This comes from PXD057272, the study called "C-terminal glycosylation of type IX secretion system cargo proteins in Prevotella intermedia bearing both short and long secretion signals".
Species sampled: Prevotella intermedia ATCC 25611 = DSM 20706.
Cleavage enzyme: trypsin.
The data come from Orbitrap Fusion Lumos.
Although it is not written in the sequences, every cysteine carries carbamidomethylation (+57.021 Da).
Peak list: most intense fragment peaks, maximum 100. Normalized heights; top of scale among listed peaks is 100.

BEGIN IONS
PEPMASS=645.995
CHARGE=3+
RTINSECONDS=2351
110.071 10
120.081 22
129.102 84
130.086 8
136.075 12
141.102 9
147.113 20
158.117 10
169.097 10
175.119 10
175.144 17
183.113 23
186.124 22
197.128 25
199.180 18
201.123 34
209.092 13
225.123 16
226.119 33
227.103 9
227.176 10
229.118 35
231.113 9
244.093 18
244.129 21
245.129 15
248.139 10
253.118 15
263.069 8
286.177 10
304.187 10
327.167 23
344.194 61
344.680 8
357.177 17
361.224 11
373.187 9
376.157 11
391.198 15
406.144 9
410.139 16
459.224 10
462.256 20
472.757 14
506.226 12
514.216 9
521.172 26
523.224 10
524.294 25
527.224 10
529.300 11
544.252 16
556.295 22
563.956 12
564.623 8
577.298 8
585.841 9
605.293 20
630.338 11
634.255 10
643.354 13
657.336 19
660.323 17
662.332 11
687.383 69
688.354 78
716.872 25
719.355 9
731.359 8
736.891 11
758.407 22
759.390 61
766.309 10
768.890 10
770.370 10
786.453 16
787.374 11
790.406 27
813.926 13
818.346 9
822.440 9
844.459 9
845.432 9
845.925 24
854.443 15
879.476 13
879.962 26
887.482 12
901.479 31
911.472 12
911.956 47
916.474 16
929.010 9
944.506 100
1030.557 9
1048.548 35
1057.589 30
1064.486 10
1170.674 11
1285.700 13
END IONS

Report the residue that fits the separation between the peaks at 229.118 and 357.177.
Subtraction gives 128.059, which matches the residue mass of glutamine (Q) (128.059).

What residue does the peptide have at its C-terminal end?
The residue is lysine (K).

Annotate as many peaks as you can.
147.113: y1 +K; 462.256: y4 +SVE; 688.354: y6 +PE; 344.680: y6^2; 759.390: y7 +A; 887.482: y8 +K; 944.506: y9 +G; 472.757: y9^2; 1057.589: y10 +I; 529.300: y10^2; 1170.674: y11 +L; 585.841: y11^2; 1285.700: y12 +D; 643.354: y12^2; 716.872: y13^2 +M(ox); 790.406: y14^2 +F; 854.443: y15^2 +Q; 911.956: y16^2 +D; 229.118: b2 +LD; 357.177: b3 +Q; 766.309: b6 +FM(ox)D; 129.102: y1-H2O; 130.086: y1-NH3; 758.407: y14-CH4SO^2; 822.440: y15-CH4SO^2; 845.432: y15-H2O^2; 845.925: y15-NH3^2; 634.255: b5-NH3; 201.123: a2; 376.157: int. M(ox)DL; 410.139: int. FM(ox)D; 523.224: int. FM(ox)DL; 120.081: imm(F)

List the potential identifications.
LDQFM(ox)DLIGKAPESVEK
Est. probability: 99%
Next best: nothing close